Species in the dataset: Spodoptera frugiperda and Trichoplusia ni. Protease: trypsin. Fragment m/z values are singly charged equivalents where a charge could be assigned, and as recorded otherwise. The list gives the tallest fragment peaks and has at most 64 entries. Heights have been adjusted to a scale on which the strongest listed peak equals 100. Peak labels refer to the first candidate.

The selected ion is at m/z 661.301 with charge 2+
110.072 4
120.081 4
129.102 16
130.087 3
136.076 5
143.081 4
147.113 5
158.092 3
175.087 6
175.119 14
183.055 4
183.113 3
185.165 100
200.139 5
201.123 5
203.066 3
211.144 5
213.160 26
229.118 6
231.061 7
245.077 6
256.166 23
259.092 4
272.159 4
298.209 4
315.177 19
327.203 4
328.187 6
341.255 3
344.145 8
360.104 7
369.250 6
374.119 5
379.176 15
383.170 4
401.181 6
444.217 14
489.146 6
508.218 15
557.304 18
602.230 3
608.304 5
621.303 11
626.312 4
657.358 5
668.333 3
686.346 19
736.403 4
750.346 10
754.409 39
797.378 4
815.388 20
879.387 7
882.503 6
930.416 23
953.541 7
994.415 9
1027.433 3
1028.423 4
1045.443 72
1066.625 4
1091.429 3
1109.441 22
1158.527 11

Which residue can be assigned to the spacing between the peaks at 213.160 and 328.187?
gap=115.027; residue=aspartate (D); residue mass=115.027

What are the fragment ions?
* 175.119 = y1
* 379.176 = y3
* 508.218 = y4
* 621.303 = y5
* 750.346 = y6
* 879.387 = y7
* 994.415 = y8
* 1109.441 = y9
* 213.160 = b2
* 328.187 = b3
* 158.092 = y1-NH3
* 315.177 = y3-CH4SO
* 444.217 = y4-CH4SO
* 557.304 = y5-CH4SO
* 686.346 = y6-CH4SO
* 815.388 = y7-CH4SO
* 930.416 = y8-CH4SO
* 1045.443 = y9-CH4SO
* 1091.429 = y9-H2O
* 1158.527 = y10-CH4SO
* 185.165 = a2
* 344.145 = internal-LDD
* 360.104 = internal-DDE
* 374.119 = internal-DEE
* 489.146 = internal-DDEE

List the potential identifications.
VLDDEEIEGM(+15.99)R - 0.99